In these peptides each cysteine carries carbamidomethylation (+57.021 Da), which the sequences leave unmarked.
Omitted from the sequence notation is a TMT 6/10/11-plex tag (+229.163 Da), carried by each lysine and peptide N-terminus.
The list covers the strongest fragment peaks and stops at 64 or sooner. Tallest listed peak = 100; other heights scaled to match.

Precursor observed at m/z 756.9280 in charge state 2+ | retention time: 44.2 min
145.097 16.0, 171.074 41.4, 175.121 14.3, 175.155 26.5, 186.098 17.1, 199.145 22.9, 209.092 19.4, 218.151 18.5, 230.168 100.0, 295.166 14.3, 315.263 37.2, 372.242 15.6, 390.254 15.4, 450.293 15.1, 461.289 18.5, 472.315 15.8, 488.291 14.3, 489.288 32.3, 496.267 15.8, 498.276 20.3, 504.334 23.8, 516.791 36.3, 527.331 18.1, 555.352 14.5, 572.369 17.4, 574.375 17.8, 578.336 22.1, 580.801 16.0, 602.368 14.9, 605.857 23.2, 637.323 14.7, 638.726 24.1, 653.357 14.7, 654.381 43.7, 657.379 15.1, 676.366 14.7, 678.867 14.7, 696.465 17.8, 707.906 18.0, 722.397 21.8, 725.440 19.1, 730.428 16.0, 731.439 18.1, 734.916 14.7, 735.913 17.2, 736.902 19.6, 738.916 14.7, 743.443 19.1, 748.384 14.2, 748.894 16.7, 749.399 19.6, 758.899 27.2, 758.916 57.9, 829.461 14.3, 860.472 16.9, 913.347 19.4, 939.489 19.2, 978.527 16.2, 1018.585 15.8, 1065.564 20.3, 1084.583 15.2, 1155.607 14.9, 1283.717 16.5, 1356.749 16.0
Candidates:
* STAIQEMFK	very low, 35%
Fragment assignments: [(230.168, "whole tag"), (390.254, "a2"), (461.289, "a3"), (489.288, "b3"), (574.375, "a4"), (602.368, "b4"), (654.381, "y3"), (730.428, "b5")]

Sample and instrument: Experimental condition: organism: Haematococcus pluvialis; material: extracellular vesicles from culture medium; treatment: high light (350 µmol/m2/s) and sodium acetate (45 mM) stress; extract: exosome protein extraction kit, tryptic peptides; method: TMT labelling, HPLC fractionation, LC-MS/MS. Protease for the digest: trypsin.